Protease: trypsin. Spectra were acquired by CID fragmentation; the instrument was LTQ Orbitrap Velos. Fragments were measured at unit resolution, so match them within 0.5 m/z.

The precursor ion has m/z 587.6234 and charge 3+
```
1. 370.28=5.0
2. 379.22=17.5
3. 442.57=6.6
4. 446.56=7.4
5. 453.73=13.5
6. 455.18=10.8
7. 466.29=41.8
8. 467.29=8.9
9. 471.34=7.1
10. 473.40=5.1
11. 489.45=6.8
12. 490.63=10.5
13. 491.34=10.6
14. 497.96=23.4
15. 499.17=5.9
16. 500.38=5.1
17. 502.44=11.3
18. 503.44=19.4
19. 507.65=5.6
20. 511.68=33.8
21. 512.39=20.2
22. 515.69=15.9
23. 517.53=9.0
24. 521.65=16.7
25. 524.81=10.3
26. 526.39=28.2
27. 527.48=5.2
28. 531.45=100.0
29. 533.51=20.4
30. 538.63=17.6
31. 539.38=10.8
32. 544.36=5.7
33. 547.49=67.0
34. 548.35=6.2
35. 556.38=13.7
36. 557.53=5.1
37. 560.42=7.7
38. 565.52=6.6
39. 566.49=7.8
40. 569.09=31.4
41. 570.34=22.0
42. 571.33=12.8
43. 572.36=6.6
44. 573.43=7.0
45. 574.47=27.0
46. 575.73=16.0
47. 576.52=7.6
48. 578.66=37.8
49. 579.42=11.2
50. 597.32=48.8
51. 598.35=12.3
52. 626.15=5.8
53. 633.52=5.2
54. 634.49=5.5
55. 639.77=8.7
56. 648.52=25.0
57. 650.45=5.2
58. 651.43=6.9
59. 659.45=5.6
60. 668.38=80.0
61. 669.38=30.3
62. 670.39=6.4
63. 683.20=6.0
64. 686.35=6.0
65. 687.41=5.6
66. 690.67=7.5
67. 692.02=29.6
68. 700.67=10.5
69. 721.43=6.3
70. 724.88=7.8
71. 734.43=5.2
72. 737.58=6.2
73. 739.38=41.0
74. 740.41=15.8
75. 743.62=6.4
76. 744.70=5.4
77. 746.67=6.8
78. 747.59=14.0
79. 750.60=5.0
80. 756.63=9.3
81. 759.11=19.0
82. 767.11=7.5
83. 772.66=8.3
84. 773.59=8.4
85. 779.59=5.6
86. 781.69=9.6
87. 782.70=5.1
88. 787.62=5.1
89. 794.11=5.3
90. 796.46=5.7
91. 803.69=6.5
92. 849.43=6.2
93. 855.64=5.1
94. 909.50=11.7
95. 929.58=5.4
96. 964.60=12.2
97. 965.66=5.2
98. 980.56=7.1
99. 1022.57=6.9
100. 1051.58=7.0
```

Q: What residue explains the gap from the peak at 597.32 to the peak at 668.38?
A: The distance between the peaks is 71.06, which fits the residue mass of alanine (A), 71.04.

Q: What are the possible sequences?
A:
1. LMGEHNINIAAMSFGR (very high, 99%)

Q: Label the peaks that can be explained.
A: 379.22 y_3; 455.18 b_8^2+; 466.29 y_4; 467.29 y_4 iso1; 511.68 b_9^2+; 531.45 y_10-H2O^2+; 547.49 b_10^2+; 597.32 y_5; 598.35 y_5 iso1; 648.52 b_12^2+; 668.38 y_6; 669.38 y_6 iso1; 692.02 b_13^2+; 739.38 y_7; 740.41 y_7 iso1; 759.11 y_14^2+; 909.50 b_8; 1022.57 b_9

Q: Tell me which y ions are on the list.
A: y3, y4, y5, y6, y7 and y14.

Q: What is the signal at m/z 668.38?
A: m/z: 668.38 | Ion: y_6 | Description: the last 6 residues (AMSFGR), charge 1+